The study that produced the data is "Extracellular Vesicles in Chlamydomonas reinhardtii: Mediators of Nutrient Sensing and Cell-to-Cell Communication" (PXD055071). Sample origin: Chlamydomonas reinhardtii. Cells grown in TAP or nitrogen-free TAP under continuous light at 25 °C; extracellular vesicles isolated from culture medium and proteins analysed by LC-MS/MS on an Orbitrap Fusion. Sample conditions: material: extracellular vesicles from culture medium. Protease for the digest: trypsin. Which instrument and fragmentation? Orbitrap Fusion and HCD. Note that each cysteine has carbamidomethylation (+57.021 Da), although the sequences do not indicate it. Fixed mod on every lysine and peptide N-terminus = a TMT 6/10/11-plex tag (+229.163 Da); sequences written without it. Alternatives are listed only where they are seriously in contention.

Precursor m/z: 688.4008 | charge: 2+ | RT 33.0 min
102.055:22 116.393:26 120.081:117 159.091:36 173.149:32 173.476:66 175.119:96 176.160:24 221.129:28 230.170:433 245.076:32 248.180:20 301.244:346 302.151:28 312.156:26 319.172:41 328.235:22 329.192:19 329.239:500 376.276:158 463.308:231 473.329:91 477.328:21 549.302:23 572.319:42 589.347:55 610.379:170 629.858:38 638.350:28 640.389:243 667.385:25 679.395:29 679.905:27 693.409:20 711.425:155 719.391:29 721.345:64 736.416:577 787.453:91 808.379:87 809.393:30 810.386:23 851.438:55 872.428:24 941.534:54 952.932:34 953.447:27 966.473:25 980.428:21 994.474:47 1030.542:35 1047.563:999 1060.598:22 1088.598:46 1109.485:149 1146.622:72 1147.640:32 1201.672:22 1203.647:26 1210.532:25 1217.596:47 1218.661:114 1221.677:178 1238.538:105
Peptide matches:
- VPVDFPGFIR 0.99
Modified residues: only the fixed ones | Calculated mass: 1374.7863 Da | Mass error: +0.6 ppm | Intensity explained: 61% | Protein: Uncharacterized protein (CHLRE_13g577850v5, A0A2K3D068) | Protein positions: 122-131 | Protein's organism: Chlamydomonas reinhardtii | Observed mass: 1374.787 Da | Stretches of unproven order: P2-V3, P6-G7
Assignments: 120.08 = imm(F) | 175.12 = y1+ | 230.17 = whole tag | 301.24 = a1+ | 302.15 = int(FPG) | 312.16 = int(PVD) | 329.24 = b1+ | 572.32 = y5-NH3+ | 589.35 = y5+ | 640.39 = b4+ | 679.40 = prec-H2O++ | 719.39 = y6-NH3+ | 736.42 = y6+ | 787.45 = b5+ | 851.44 = y7+ | 941.53 = b7+ | 1030.54 = y9-NH3+ | 1047.56 = y9+ | 1060.60 = a8+ | 1088.60 = b8+ | 1201.67 = b9+